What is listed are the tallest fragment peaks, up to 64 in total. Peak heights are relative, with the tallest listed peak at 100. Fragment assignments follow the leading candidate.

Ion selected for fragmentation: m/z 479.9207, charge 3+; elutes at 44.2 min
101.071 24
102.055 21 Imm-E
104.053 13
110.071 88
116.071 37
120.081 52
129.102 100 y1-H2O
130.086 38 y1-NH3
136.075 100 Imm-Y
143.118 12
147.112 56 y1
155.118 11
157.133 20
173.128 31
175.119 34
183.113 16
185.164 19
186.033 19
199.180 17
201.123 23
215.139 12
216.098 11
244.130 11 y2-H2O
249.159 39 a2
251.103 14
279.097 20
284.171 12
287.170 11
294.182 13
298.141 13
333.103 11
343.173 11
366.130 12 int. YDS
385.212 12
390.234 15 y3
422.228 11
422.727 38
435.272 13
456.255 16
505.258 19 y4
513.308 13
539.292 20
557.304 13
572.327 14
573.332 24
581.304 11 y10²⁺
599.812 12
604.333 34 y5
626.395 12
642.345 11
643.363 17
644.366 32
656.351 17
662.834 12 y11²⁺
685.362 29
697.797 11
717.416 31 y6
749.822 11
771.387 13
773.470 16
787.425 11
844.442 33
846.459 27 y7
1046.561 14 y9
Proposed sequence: IYDSLEIVN[Deamidated]KDK
Probability: 0.99
Chemical formula: C64H104N14O23; Calculated monoisotopic mass: 1436.7399 Da; Error: +0.3 ppm; Matched intensity: 36%; Backbone bonds with an ion: 9 of 11; Neutral mass: 1436.740 Da

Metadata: The sample under study is from Maribacter sp. MAR_2009_72. Sample details: strain: MAR_2009_72 (DSM 29384); material: cells; medium: HaHa_100V with 0.3 g/L casamino acids; treatment: galactose; dose: 2 g/L; time: harvest at OD600 0.25. The proteins were cleaved with trypsin. Mass spectrometer: Q Exactive HF. Fragmentation method: HCD.